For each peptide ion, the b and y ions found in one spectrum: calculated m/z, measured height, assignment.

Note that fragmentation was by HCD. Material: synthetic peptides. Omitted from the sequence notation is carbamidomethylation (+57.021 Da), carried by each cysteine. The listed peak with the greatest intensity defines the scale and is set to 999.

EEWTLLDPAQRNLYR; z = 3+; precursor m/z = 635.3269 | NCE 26
175.119;17 (y1)|259.092;127 (b2)|338.182;1 (y2)|361.209;2 (y5 2+)|425.238;2 (y6 2+)|
445.172;36 (b3)|451.266;2 (y3)|460.757;7 (y7 2+)|509.283;999 (y8 2+)|546.219;28 (b4)|
565.309;2 (y4)|566.797;334 (y9 2+)|623.339;819 (y10 2+)|659.304;10 (b5)|679.881;667 (y11 2+)|
721.410;19 (y5)|730.404;720 (y12 2+)|772.388;6 (b6)|823.444;437 (y13 2+)|887.965;13 (y14 2+)|
1017.559;4 (y8)

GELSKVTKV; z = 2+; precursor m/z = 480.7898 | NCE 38
118.086;214 (y1)|187.071;999 (b2)|246.181;357 (y2)|287.700;47 (y5 2+)|300.155;155 (b3)|
331.216;75 (y6 2+)|347.229;443 (y3)|387.187;108 (b4)|387.758;108 (y7 2+)|446.297;249 (y4)|
515.282;45 (b5)|574.392;221 (y5)|614.351;185 (b6)|661.424;465 (y6)|715.398;50 (b7)|
774.508;196 (y7)

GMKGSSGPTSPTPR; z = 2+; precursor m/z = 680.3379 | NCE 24
272.172;41 (y2)|374.186;91 (b4)|461.218;107 (b5)|470.272;122 (y4)|548.250;125 (b6)|
557.304;51 (y5)|586.307;999 (y12 2+)|605.271;106 (b7)|651.827;29 (y13 2+)|755.405;214 (y7)|
812.426;289 (y8)|890.404;56 (b10)|899.458;213 (y9)|986.490;148 (y10)|1043.512;849 (y11)|
1088.504;37 (b12)

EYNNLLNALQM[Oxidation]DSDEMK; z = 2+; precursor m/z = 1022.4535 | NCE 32
147.113;214 (y1)|278.153;230 (y2)|293.113;148 (b2)|407.156;192 (b3)|521.199;327 (b4)|
522.223;187 (y4)|609.255;565 (y5)|634.283;611 (b5)|724.282;473 (y6)|747.367;173 (b6)|
871.317;441 (y7)|999.376;591 (y8)|1045.531;80 (b9)|1112.460;646 (y9)|1183.497;488 (y10)|
1297.540;999 (y11)|1410.624;502 (y12)

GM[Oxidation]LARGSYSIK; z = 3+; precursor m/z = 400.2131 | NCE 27
147.113;167 (y1)|205.064;134 (b2)|260.197;33 (y2)|318.148;16 (b3)|347.229;31 (y3)|
405.727;35 (y7 2+)|441.246;361 (y8 2+)|497.788;999 (y9 2+)|510.292;19 (y4)|571.305;20 (y10 2+)|
654.346;22 (y6)|939.435;14 (b9)